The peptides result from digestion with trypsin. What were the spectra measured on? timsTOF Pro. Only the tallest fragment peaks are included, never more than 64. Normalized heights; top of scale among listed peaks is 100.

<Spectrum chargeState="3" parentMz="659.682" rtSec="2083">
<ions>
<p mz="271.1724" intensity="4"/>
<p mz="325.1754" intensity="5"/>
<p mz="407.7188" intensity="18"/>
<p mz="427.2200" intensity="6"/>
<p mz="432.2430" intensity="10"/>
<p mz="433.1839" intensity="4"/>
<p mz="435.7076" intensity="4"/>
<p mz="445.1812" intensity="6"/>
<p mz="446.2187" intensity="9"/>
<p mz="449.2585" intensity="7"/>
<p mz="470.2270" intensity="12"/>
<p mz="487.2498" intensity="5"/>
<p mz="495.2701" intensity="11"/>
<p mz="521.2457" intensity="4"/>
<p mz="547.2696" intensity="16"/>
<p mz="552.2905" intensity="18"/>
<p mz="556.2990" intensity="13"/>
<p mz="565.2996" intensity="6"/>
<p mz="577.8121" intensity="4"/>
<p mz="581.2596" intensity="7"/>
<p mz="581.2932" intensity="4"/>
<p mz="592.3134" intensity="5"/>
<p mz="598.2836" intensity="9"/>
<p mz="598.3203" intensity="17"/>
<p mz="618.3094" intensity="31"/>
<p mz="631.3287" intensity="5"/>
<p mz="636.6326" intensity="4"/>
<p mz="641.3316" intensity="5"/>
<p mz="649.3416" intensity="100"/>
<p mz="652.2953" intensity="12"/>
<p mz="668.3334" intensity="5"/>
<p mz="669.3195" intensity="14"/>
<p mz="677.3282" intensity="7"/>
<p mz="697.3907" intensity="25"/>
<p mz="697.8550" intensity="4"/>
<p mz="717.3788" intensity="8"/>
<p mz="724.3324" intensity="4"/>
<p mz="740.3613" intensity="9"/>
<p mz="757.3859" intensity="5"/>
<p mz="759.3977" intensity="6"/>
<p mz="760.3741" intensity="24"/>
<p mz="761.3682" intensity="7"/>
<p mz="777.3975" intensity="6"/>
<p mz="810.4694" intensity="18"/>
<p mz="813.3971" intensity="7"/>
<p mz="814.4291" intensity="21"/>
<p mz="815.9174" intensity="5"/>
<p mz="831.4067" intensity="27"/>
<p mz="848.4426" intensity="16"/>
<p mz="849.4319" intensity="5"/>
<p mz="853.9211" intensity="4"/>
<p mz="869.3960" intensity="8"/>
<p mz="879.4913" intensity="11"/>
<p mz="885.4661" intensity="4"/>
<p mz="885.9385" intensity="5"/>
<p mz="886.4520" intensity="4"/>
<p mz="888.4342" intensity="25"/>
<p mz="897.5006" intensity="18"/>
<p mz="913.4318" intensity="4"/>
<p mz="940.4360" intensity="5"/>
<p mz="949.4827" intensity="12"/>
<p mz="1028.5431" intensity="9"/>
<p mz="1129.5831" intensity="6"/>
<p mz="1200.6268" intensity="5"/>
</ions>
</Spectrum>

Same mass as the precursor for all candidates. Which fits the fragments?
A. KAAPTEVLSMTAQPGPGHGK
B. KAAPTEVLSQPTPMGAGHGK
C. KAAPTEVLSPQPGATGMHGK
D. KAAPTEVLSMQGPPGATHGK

The answer is A.

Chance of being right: 99%
Identified fragments:
m/z 649.3416: y7+
m/z 831.4067: y9-NH3+
m/z 697.3907: b7+
m/z 760.3741: y8-NH3+
m/z 552.2905: y6+
m/z 897.5006: b9+
m/z 810.4694: b8+
m/z 598.3203: b6+
m/z 848.4426: y9+
m/z 556.2990: b11-H2O++
m/z 949.4827: y10+
m/z 495.2701: y5+
m/z 879.4913: b9-H2O+
m/z 1028.5431: b10+
m/z 449.2585: b9++
m/z 565.2996: b11++
m/z 1129.5831: b11+
m/z 777.3975: y8+
m/z 427.2200: internal-PTEV
m/z 325.1754: y7++
m/z 592.3134: b12-NH3++
m/z 1200.6268: b12+
m/z 271.1724: b3+
m/z 581.2932: b6-NH3+
m/z 853.9211: y17++